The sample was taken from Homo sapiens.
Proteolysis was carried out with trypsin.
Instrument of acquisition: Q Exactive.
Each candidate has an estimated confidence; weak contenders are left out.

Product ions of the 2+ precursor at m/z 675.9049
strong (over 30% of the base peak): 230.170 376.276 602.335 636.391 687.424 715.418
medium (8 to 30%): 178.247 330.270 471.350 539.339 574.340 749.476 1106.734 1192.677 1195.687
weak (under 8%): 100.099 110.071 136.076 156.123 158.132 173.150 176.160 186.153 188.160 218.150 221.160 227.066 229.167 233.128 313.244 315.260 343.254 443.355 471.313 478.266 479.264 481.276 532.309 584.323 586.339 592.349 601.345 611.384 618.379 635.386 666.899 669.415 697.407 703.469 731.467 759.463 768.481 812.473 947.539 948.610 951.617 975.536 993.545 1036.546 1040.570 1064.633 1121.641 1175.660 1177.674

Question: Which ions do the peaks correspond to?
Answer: y1 +K(+229.16) = 376.276, y2 +Y = 539.339, y3 +P = 636.391, y4 +L = 749.476, y5 +K(+229.16) = 1106.734, y6^2 +D = 611.384, b3 +(+42.01)-SDK(+229.16) = 602.335, b4 +L = 715.418, b5 +P = 812.473, b6 +Y = 975.536, y3-H2O = 618.379, y4-H2O = 731.467, b2-H2O = 227.066, b3-H2O = 584.323, b4-H2O = 697.407, b6-H2O^2 = 479.264, a3 = 574.340, a4 = 687.424, a6 = 947.539, prec-H2O^2 = 666.899, internal-K(+229.16)L-CO = 443.355, internal-K(+229.16)L = 471.350, immonium Y = 136.076, intact tag = 230.170

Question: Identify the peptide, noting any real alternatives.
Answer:
  (+42.01)-SDK(+229.16)LPYK(+229.16) - 0.99

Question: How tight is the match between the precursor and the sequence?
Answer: From the calculated m/z, 675.9053, an error of -0.6 ppm follows.